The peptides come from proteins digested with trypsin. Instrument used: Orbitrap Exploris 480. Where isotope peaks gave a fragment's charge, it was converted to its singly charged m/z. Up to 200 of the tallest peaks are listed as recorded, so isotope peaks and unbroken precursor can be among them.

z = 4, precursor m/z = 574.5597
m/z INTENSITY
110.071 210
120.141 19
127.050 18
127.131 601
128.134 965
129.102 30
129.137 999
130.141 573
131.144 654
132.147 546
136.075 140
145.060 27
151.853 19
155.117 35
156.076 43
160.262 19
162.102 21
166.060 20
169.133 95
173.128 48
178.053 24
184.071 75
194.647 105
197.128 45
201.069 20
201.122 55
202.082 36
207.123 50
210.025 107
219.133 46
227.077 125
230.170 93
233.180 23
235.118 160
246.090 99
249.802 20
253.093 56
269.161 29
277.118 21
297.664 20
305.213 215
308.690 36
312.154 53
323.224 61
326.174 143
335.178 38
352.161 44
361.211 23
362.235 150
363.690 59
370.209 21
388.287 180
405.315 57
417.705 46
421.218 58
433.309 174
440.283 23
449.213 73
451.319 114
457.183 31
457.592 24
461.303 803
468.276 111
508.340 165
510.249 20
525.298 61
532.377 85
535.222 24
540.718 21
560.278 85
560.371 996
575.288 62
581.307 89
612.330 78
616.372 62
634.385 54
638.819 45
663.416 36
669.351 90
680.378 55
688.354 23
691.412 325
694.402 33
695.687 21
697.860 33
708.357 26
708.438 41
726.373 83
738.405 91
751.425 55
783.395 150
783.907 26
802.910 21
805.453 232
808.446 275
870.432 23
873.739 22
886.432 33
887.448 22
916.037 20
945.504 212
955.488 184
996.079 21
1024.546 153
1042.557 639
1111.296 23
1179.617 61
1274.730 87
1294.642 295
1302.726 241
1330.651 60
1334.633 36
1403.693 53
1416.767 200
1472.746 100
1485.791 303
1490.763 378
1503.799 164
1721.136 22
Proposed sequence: (tmtpro)-GVVMNPVDHPHGGGEGK(tmtpro)
Estimated confidence: high, 99%
Chemical formula: C87[13C]14H161N25[15N]4O29S; Share of listed intensity explained: 70%; Cleavages seen: 14 of 16; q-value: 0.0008; Precursor neutral mass: 2294.210 Da; Order not fixed by the main ion series: P6-V7, G14-E15
Peaks accounted for: 110.071 imm H, 127.131 reporter ion, 128.134 reporter ion, 129.137 reporter ion, 130.141 reporter ion, 131.144 reporter ion, 132.147 reporter ion, 169.133 int. PV-CO, 197.128 int. PV, 207.123 int. HP-CO, 235.118 int. HP, 246.090 int. MN, 253.093 int. DH, 305.213 intact tag, 312.154 int. PVD, 352.161 int. VDH, 362.235 b1, 433.309 a2, 449.213 int. PVDH, 451.319 y1, 461.303 b2, 508.340 y2, 532.377 a3, 535.222 int. PHGGGE, 560.371 b3, 581.307 y9-H2O²⁺, 638.819 y10-H2O²⁺, 663.416 a4, 688.354 y11-H2O²⁺, 691.412 b4, 694.402 y4, 751.425 y5, 802.910 y13²⁺, 805.453 b5, 808.446 y6, 945.504 y7, 1024.546 y8-H2O, 1042.557 y8, 1179.617 y9, 1294.642 y10, 1472.746 y12-H2O, 1490.763 y12